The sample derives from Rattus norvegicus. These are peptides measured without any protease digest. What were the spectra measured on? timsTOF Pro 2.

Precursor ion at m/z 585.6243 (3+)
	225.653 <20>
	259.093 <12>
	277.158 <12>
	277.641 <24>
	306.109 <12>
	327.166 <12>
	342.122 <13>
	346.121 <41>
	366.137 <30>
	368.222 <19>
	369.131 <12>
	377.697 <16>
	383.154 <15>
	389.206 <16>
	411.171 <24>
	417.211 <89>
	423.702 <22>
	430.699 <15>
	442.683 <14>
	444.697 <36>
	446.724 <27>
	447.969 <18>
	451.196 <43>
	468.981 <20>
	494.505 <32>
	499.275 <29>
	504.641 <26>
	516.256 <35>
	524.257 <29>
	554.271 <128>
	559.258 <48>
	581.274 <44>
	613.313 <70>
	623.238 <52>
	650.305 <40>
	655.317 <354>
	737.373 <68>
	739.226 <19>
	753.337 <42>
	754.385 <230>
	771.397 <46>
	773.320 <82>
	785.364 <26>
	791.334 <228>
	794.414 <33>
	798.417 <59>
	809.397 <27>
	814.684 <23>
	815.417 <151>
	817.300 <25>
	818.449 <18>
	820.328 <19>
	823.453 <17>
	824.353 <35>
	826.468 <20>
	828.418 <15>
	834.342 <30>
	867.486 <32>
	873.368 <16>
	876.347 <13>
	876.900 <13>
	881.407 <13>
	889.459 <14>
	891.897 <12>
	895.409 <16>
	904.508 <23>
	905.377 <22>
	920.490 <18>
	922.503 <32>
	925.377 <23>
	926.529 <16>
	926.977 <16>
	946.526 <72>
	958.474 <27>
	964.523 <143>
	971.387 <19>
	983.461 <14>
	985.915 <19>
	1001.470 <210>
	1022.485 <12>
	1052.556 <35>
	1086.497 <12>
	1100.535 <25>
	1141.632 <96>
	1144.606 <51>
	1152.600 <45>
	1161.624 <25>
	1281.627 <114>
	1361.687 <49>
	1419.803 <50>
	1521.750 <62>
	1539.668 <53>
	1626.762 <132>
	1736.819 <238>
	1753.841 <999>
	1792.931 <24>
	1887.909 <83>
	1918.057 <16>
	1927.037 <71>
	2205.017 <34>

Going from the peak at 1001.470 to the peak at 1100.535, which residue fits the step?
Subtraction gives 99.065, which matches the residue mass of valine (V) (99.068).

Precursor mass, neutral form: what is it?
The value is 1753.851 Da, the product of (m/z − 1.00728) and 3.

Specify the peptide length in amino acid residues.
15 residues in total.

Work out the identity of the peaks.
| m/z | ion |
|---|---|
| 417.211 | y(3) +QNR |
| 554.271 | y(4) +H |
| 277.641 | y(4)++ |
| 655.317 | y(5) +T |
| 754.385 | y(6) +V |
| 377.697 | y(6)++ |
| 964.523 | y(8) +PL |
| 1152.600 | y(10) +TS |
| 1281.627 | y(11) +E |
| 1626.762 | y(14) +SEE |
| 791.334 | b(7) |
| 444.697 | b(8)++ +P |
| 1001.470 | b(9) +L |
| 1100.535 | b(10) +V |
| 327.166 | b(3)-H2O |
| 773.320 | b(7)-H2O |
| 983.461 | b(9)-H2O |
| 346.121 | internal SEE |

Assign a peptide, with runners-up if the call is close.
KSEEETSPLVTHQNR [high]